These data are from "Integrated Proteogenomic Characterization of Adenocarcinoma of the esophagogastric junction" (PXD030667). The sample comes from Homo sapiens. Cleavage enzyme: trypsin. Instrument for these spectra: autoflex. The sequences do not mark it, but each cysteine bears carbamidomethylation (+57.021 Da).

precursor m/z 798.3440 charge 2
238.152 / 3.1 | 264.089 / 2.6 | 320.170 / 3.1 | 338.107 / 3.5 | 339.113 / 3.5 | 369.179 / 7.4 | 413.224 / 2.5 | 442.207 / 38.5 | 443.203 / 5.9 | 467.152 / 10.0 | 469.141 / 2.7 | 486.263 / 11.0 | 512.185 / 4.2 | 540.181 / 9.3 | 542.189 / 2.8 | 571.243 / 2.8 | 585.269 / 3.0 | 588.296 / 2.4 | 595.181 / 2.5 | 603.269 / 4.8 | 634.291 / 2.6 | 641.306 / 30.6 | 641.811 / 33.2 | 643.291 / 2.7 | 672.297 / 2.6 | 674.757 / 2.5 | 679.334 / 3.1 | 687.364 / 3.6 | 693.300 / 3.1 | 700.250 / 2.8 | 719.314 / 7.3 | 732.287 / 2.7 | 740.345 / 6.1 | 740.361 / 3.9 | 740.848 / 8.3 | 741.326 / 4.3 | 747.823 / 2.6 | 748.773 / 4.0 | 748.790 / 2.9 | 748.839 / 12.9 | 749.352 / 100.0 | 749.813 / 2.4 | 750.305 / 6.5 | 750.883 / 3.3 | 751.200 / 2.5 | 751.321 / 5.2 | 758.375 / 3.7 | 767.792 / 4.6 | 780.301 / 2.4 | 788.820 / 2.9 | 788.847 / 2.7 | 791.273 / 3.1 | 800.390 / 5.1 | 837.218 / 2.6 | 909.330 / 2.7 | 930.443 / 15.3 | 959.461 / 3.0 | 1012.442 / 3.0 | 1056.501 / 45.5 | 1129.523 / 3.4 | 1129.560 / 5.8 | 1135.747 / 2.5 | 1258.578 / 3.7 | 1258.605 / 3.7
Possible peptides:
* S(ph)AVEAQNEVTENPK (likely, 80%)
Precursor neutral mass: 1594.673 Da
Matched peaks: 588.296 -> y5; 687.364 -> y6; 930.443 -> y8; 1129.560 -> y10; 1258.578 -> y11; 679.334 -> y12²⁺; 338.107 -> b3; 467.152 -> b4; 780.301 -> b7; 909.330 -> b8; 369.179 -> b4-H3PO4; 749.352 -> precursor-H3PO4²⁺
Looks chimeric with: FS(ph)PGAPGGSGSQPNQK (2+), giving 486.263 -> y4; 540.181 -> b5; 758.375 -> y7; 1056.501 -> y11